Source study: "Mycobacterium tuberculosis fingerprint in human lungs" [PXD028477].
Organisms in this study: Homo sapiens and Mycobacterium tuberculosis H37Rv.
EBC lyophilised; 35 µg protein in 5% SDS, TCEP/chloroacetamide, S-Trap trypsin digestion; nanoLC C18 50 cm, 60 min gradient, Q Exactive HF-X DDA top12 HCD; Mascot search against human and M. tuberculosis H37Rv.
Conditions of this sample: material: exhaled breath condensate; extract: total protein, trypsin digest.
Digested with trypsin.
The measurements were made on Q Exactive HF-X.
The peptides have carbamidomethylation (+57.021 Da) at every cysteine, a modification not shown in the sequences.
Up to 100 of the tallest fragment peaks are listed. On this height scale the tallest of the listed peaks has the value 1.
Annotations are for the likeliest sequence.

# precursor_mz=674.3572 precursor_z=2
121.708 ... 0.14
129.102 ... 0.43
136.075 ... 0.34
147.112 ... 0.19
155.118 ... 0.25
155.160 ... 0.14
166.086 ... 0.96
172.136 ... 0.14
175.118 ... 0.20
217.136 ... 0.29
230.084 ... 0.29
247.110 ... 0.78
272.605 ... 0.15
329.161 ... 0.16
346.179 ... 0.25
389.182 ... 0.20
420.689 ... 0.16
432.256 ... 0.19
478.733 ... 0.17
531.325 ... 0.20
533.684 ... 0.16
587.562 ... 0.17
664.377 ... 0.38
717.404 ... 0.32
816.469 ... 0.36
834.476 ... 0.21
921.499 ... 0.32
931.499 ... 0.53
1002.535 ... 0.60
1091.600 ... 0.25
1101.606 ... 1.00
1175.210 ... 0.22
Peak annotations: y(1) +R = 175.118 | y(4) +GSI = 432.256 | y(5) +V = 531.325 | y(6) +W = 717.404 | y(7) +V = 816.469 | y(8) +D = 931.499 | y(9) +A = 1002.535 | y(10) +V = 1101.606 | b(2) +VM[+15.9949] = 247.110 | b(3) +V = 346.179
Interpretation: VM[+15.9949]VADVWVGSIR, probability 0.99
Modifications: oxidation on M2
Elemental formula: C60H98N16O17S
Precursor mass error: -1.3 ppm
Intensity explained: 44%
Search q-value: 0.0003
Stretches of unproven order: V1-M2, G9-I11